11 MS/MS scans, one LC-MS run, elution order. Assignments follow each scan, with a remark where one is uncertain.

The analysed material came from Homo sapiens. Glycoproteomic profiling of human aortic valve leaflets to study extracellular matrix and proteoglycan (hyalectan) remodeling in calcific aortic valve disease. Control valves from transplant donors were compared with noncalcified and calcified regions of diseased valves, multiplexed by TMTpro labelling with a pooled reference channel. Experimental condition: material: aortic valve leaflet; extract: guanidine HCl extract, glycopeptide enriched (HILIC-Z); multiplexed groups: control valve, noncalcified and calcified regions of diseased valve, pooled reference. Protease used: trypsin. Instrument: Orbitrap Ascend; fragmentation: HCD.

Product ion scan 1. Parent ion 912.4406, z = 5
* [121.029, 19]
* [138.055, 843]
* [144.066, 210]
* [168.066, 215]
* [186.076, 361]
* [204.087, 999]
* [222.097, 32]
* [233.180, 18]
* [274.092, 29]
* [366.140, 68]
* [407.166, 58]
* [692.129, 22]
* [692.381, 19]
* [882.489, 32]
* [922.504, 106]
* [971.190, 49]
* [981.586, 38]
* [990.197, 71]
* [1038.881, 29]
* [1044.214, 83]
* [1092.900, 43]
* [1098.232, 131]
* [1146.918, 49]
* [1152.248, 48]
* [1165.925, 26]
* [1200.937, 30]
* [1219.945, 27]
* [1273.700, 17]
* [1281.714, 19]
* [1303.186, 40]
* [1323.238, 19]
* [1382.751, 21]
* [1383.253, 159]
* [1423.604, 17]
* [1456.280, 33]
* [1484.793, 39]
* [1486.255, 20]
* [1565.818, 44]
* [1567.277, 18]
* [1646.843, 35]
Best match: no peptide assigned

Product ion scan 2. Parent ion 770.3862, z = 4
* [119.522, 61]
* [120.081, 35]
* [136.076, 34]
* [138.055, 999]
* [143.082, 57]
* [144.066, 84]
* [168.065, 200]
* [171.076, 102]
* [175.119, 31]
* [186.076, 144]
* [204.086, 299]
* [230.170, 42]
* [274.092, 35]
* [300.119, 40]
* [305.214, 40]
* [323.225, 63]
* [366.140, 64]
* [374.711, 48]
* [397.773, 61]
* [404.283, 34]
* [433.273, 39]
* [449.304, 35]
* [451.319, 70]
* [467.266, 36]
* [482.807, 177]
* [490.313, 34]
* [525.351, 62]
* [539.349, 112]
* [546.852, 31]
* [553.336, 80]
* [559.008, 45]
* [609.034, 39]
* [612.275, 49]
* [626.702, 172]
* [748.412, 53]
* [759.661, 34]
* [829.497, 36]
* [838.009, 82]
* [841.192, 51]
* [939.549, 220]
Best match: (tmtpro)-QVIQNVTHK(tmtpro) plus an N-glycan near 1404 Da; its composition is open
Assignment confidence: 0.90
Fragment matches:
- HexNAc fragment, 138.06
- HexNAc fragment, 144.07
- HexNAc-2H2O, 168.07
- HexNAc-H2O, 186.08
- HexNAc, 204.09
- whole tag, 305.21
- HexHexNAc, 366.14
- b1, 433.27
- y1, 451.32
- Y0^3, 559.01
- Y1^3, 626.70
- Y3^3, 748.41
- Y0^2, 838.01
- Y1^2, 939.55

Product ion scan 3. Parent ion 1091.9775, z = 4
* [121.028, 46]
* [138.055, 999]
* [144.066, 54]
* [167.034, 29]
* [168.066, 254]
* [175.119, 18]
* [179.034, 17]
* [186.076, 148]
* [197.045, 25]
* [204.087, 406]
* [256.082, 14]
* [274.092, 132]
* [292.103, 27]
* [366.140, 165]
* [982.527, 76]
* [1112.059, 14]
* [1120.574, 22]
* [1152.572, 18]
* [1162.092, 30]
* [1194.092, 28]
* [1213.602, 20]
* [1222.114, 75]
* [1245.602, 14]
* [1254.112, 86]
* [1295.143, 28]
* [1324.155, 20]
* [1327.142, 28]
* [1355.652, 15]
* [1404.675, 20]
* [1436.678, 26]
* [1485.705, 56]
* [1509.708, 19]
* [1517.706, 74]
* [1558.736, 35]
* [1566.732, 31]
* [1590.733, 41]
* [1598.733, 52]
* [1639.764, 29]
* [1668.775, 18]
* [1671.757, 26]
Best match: unassigned

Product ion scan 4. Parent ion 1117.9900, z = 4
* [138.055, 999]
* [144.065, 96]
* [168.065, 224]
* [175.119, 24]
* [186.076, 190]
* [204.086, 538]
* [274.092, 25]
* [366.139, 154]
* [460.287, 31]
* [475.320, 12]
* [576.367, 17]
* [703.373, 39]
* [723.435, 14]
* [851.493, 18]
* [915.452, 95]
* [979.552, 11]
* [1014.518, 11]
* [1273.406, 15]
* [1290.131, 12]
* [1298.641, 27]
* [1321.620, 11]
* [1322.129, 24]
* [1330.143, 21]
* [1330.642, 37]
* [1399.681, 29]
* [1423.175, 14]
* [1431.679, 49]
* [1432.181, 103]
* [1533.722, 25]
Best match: (tmtpro)-GLTFQQNASSM(ox)C(cam)VPDQDTAIR, glycosylated (about 1810 Da of glycan, composition uncertain)
Assignment confidence: 0.90
Fragment matches:
- HexNAc fragment, 138.06
- HexNAc fragment, 144.07
- HexNAc-2H2O, 168.07
- y1, 175.12
- HexNAc-H2O, 186.08
- HexNAc, 204.09
- HexHexNAc, 366.14
- y4, 460.29
- b2, 475.32
- b3, 576.37
- y6, 703.37
- b4, 723.44
- b5, 851.49
- y8, 915.45
- b6, 979.55
- y9, 1014.52
- Y0^2, 1330.14
- Y0^2 13C, 1330.64
- Y1^2, 1431.68
- Y1^2 13C, 1432.18

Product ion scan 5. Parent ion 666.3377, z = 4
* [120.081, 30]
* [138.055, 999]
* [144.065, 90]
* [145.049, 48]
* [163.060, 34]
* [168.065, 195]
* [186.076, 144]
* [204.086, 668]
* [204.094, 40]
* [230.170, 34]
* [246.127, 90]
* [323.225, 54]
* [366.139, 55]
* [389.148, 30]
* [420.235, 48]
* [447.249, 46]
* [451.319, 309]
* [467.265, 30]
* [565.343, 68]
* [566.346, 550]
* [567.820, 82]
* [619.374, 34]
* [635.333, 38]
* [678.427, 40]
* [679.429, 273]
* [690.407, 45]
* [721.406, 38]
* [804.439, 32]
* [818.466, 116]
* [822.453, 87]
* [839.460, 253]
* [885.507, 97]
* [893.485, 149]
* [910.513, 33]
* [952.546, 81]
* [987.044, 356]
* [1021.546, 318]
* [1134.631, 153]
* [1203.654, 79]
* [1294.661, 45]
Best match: (tmtpro)-N(HexNAc2Hex3)VTAQIC(cam)IDK(tmtpro)
Assignment confidence: 0.90
Monoisotopic mass: 2661.3175 Da
Cleavages seen: 7 of 9
From protein: Collagen alpha-1(VI) chain (COL6A1, P12109)
Fragment matches:
- HexNAc fragment, 138.06
- HexNAc fragment, 144.07
- HexNAc-2H2O, 168.07
- HexNAc-H2O, 186.08
- HexNAc, 204.09
- HexHexNAc, 366.14
- int. C(cam)ID, 389.15
- y4^2, 420.24
- y1, 451.32
- y2, 566.35
- b3, 619.37
- y3, 679.43
- b4, 690.41
- b5, 818.47
- y4, 839.46
- Y0^2, 885.51
- y5, 952.55
- Y1^2, 987.04

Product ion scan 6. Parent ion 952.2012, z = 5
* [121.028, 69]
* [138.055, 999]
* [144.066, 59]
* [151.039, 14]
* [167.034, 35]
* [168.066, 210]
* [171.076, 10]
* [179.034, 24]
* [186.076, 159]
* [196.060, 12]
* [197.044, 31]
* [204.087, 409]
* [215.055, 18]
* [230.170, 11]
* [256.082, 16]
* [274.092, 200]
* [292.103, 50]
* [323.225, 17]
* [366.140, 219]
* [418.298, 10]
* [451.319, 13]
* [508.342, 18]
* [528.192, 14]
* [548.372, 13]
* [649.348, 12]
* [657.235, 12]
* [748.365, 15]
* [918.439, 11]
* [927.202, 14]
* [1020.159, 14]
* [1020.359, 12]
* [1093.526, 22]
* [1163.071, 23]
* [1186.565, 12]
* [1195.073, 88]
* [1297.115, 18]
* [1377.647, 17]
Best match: (tmtpro)-ISEEN(HexNAc5Hex6NeuAc2)ETTC(cam)YM(ox)GK(tmtpro) picked at isotope +1
Assignment confidence: 0.90
Monoisotopic mass: 4754.9575 Da
Cleavages seen: 3 of 12
From protein: Complement factor H (CFH, P08603)
Fragment matches:
- HexNAc fragment, 138.06
- HexNAc fragment, 144.07
- HexNAc-2H2O, 168.07
- HexNAc-H2O, 186.08
- HexNAc, 204.09
- NeuAc-H2O, 274.09
- NeuAc, 292.10
- HexHexNAc, 366.14
- b1, 418.30
- y1, 451.32
- y2, 508.34
- Hex2HexNAc, 528.19
- HexHexNAcNeuAc, 657.24
- Y0^2, 1093.53
- Y1^2, 1195.07
- Y3^2, 1377.65

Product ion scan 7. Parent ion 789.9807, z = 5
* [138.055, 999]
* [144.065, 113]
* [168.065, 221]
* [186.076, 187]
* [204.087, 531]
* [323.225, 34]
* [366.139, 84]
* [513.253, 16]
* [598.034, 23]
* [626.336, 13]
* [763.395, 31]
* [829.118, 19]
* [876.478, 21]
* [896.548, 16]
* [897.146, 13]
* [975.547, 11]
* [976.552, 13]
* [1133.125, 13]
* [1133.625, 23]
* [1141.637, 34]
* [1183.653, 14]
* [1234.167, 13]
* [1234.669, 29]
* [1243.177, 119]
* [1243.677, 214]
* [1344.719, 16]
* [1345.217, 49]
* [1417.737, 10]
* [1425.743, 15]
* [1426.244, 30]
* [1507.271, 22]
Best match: (tmtpro)-NSFN(HexNAc5Hex4)ISNLLVLHLSHNR
Assignment confidence: 0.90
Monoisotopic mass: 3944.8697 Da
Cleavages seen: 5 of 16
From protein: Prolargin (PRELP, P51888)
Fragment matches:
- HexNAc fragment, 138.06
- HexNAc fragment, 144.07
- HexNAc-2H2O, 168.07
- HexNAc-H2O, 186.08
- HexNAc, 204.09
- HexHexNAc, 366.14
- y4, 513.25
- y5, 626.34
- y6, 763.40
- Y1^3, 829.12
- y7, 876.48
- y8, 975.55
- y8 13C, 976.55
- Y0^2, 1141.64
- Y1^2, 1243.18
- Y1^2 13C, 1243.68
- Y2^2, 1344.72
- Y2^2 13C, 1345.22
- Y3^2, 1425.74
- Y3^2 13C, 1426.24

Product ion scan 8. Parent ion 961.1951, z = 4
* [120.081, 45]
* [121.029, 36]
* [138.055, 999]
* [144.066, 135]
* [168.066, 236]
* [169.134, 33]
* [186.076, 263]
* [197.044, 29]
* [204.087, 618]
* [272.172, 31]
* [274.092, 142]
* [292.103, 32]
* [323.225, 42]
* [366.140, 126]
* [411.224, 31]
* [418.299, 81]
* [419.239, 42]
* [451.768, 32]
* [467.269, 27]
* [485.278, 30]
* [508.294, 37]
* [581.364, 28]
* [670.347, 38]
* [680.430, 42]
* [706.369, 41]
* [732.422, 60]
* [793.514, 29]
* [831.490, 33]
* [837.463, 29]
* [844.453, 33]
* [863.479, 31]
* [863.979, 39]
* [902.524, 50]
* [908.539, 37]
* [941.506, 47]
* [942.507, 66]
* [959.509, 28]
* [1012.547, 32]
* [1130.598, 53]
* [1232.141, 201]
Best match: (tmtpro)-IYVLDGTQNDTAFVFPR with an N-glycan of about 1582 Da, composition not settled
Assignment confidence: 0.90
Fragment matches:
- imm F, 120.08
- HexNAc fragment, 138.06
- HexNAc fragment, 144.07
- HexNAc-2H2O, 168.07
- HexNAc-H2O, 186.08
- HexNAc, 204.09
- y2, 272.17
- HexHexNAc, 366.14
- b1, 418.30
- y3, 419.24
- b2, 581.36
- b3, 680.43
- b4, 793.51
- y7, 837.46
- b5, 908.54
- Y0^2, 1130.60
- Y1^2, 1232.14

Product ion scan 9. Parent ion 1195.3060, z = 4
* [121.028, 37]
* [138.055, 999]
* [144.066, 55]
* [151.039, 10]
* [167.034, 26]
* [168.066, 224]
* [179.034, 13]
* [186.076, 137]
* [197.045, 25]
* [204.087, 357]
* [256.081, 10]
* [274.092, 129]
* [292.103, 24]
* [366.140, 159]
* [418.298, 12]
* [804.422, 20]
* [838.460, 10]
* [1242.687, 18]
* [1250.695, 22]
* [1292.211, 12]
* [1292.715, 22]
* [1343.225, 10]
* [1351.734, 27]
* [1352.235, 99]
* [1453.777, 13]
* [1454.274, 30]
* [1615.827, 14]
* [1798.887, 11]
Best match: unassigned

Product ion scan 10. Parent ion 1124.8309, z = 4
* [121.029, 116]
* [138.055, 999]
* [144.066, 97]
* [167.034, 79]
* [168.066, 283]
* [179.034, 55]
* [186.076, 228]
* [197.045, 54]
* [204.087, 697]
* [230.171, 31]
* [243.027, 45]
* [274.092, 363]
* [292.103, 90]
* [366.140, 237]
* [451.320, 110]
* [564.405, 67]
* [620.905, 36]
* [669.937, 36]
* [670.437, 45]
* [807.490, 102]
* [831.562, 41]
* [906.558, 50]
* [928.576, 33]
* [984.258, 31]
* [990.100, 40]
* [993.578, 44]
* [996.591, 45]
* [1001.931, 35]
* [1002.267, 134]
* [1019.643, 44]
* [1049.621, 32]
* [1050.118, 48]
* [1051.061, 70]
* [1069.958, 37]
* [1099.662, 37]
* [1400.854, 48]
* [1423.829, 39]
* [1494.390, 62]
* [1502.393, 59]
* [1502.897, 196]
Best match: (tmtpro)-IFLK(tmtpro)EVN(HexNAc3Hex4Fuc1NeuAc1)DTLLVNELK(tmtpro) picked at isotope +1
Assignment confidence: 0.90
Monoisotopic mass: 4494.2959 Da
Cleavages seen: 6 of 15
From protein: Periostin (POSTN, Q15063)
Fragment matches:
- HexNAc fragment, 138.06
- HexNAc fragment, 144.07
- HexNAc-2H2O, 168.07
- HexNAc-H2O, 186.08
- HexNAc, 204.09
- NeuAc-H2O, 274.09
- NeuAc, 292.10
- HexHexNAc, 366.14
- y1, 451.32
- y2, 564.41
- b6^2, 669.94
- b6^2 13C, 670.44
- y4, 807.49
- y5, 906.56
- Y1^3, 1001.93
- Y1^3 13C, 1002.27
- y6, 1019.64
- Y0^2, 1400.85
- Y1^2, 1502.39
- Y1^2 13C, 1502.90

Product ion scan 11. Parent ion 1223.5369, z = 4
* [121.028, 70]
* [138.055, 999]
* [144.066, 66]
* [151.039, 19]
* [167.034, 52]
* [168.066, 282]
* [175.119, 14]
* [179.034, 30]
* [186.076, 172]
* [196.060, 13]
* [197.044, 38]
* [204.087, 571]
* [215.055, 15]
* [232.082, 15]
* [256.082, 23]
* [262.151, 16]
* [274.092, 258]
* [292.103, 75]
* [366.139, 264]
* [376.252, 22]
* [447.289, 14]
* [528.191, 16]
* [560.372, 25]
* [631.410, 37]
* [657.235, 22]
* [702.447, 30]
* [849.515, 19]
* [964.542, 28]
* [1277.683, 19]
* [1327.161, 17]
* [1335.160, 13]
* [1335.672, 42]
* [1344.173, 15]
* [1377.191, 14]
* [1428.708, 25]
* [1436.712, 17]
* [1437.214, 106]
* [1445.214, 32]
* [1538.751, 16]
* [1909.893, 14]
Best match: unassigned